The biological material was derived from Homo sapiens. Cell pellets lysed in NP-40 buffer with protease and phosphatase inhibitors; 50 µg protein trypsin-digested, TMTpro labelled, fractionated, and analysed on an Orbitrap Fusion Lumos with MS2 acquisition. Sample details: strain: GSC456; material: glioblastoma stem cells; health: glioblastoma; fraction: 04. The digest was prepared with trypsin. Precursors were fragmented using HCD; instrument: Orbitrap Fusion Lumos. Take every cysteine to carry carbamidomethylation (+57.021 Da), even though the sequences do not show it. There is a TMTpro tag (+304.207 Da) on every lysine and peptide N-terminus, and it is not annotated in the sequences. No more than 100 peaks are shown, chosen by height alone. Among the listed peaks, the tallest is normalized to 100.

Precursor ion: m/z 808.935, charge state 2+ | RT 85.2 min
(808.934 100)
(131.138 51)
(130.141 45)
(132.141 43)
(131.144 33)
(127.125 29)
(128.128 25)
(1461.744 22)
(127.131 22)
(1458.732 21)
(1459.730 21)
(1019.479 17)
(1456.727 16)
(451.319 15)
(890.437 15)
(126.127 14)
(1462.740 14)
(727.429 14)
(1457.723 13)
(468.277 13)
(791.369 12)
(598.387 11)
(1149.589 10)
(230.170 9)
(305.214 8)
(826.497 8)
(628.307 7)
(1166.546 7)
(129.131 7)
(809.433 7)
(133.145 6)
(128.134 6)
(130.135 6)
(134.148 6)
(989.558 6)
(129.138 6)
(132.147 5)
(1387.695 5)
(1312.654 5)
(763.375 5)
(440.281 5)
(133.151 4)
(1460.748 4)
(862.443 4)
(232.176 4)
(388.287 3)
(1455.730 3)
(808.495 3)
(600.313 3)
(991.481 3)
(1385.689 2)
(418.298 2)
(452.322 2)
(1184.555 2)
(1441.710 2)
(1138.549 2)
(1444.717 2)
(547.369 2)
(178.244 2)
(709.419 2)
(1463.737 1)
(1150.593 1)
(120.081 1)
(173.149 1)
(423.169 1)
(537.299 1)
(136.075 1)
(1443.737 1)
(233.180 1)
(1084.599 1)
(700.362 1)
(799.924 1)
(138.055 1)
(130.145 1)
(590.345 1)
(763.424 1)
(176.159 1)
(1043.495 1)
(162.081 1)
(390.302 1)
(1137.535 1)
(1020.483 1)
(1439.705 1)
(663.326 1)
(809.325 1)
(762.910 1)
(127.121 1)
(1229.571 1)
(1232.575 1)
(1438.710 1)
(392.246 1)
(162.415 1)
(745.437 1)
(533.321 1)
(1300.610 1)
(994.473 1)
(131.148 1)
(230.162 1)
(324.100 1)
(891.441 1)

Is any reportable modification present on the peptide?
Negative.

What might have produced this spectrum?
{"YCYVEFK": 0.99}

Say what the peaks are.
y(1) (451.319), y(2) (598.387), y(3) (727.429), y(4) (826.497), y(5) (989.558), y(6) (1149.589), b(1) (468.277), b(2) (628.307), b(3) (791.369), b(4) (890.437), b(5) (1019.479), b(6) (1166.546), y(3)-H2O (709.419), a(1) (440.281), a(2) (600.313), a(3) (763.375), a(4) (862.443), a(5) (991.481), a(6) (1138.549), parent-H2O^2 (799.924), parent^2 (808.934), internal-CY (324.100), internal-CYV (423.169), imm. F (120.081), imm. Y (136.075), tag ion (305.214), reporter (126.127), reporter (127.121), reporter (127.125), reporter (127.131), reporter (128.128), reporter (128.134), reporter (129.131), reporter (129.138), reporter (130.135), reporter (130.141), reporter (130.145), reporter (131.138), reporter (131.144), reporter (131.148), reporter (132.141), reporter (132.147), reporter (133.145), reporter (133.151), reporter (134.148), y(1) iso1 (452.322), parent^2 iso1 (809.433), b(4) iso1 (891.441), b(5) iso1 (1020.483), y(6) iso1 (1150.593)

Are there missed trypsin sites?
There are none.

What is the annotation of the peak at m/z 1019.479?
At m/z 1019.479 the ion is b(5), which denotes the first 5 residues (YCYVE), charge 1+.

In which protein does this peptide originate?
Spliceosome associated factor 3, U4/U6 recycling protein (SART3, Q15020), residues 748 to 754.